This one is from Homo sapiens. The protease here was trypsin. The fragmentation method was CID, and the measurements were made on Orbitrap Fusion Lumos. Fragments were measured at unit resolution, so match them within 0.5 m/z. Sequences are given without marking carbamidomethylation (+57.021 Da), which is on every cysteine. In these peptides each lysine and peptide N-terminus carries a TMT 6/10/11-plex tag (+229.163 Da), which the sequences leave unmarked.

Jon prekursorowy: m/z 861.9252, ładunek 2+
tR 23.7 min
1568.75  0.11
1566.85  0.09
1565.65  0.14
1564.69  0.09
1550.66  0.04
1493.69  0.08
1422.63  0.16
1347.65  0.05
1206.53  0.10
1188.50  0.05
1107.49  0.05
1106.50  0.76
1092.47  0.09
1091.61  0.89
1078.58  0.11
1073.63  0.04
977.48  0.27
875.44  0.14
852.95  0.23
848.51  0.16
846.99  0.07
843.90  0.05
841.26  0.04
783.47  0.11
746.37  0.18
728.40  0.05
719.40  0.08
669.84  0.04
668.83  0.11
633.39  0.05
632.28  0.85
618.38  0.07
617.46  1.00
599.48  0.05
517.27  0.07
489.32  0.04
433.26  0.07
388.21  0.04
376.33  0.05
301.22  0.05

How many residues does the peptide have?
Its length is 12 residues.

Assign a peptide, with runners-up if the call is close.
* ASEDSEEEPSGK (0.99)

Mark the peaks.
b1+ 301.22, y1+ 376.33, b2+ 388.21, y2+ 433.26, a3+ 489.32, b3+ 517.27, y4-H2O+ 599.48, y4+ 617.46, y4+ isotope 618.38, b4+ 632.28, b4+ isotope 633.39, b5+ 719.40, y5-H2O+ 728.40, y5+ 746.37, b6+ 848.51, parent-H2O++ 852.95, y6+ 875.44, b7+ 977.48, y8-H2O+ 1073.63, y8+ 1091.61, y8+ isotope 1092.47, b8+ 1106.50, b8+ isotope 1107.49, y9-H2O+ 1188.50, y9+ 1206.53, b11+ 1347.65, y11+ 1422.63